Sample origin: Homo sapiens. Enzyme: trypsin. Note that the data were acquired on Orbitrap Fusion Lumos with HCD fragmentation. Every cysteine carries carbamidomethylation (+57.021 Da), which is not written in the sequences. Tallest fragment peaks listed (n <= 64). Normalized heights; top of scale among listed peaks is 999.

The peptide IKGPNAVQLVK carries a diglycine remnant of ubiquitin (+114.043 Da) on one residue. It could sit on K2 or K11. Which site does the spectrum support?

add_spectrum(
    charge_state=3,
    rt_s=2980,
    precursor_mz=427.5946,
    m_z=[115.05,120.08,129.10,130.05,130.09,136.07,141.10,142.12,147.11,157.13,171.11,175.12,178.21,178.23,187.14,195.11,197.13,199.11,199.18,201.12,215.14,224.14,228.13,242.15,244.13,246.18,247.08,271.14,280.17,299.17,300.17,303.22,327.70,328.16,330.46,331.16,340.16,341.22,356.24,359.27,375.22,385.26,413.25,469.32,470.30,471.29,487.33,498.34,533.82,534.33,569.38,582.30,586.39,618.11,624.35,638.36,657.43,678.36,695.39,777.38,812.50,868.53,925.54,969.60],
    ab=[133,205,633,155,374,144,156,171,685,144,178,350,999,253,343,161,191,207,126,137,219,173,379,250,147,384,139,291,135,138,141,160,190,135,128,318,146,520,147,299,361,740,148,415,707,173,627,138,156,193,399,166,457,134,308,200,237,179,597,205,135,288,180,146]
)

The peptide is IK(gg)GPNAVQLVK, with the modification on K2. For y1 at 147.11, y4 at 487.33 and b6 at 695.39, K2 gives a match and placement on K11 gives none.

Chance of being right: 0.99
Ions assigned:
ion	m/z
y1	147.11
y2	246.18
y3	359.27
y4	487.33
y5	586.39
y6	657.43
y8	868.53
y9	925.54
b3	413.25
b5	624.35
b6	695.39
y1-H2O	129.10
y1-NH3	130.09
y4-H2O	469.32
y4-NH3	470.30
b6-NH3	678.36
a3	385.26
GPNA internal	340.16
VQL internal	341.22